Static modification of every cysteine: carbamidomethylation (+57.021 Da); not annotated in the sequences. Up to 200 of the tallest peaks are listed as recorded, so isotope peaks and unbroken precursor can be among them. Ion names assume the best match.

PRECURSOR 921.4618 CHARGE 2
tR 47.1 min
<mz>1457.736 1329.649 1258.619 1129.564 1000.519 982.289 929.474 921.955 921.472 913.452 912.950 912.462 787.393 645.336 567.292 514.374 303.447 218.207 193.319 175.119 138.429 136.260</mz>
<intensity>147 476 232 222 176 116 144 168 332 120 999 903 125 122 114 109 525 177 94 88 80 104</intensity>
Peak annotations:
  175.119 y1
  645.336 y6
  787.393 y8
  929.474 y10
  1000.519 y11
  1129.564 y12
  1258.619 y13
  1329.649 y14
  1457.736 y15
  567.292 b5-NH3
  912.462 precursor-H2O^2
  912.950 precursor-NH3^2
  913.452 precursor-NH3^2 13C
Proposed sequence: QQQKAEEAAAAAAAAEQR, secure
Modifications: none
Calculated mass: 1840.9028 Da
Bonds covered: 9 of 17
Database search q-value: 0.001
Source protein: SANT domain-containing protein (Dvir\GJ16605, A0A0Q9W733)
Residues: 2567-2584
Protein's organism: Drosophila virilis
Precursor neutral mass: 1840.909 Da

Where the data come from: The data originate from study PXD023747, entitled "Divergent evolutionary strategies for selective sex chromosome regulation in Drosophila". The sample was prepared from Drosophila virilis. The study asks how the dosage compensation complex selects X-chromosome binding sites in Drosophila virilis compared with D. melanogaster. FLAG-tagged virilis MSL2 was affinity-purified and its interacting proteins identified by label-free mass spectrometry against FLAG-only control pull-downs, with 4 biological replicates each. Sample conditions: treatment: FLAG-only control pull-down; extract: anti-FLAG affinity purification, on-bead tryptic digest. Digestion was done with trypsin. Run on Q Exactive HF, fragmented with HCD.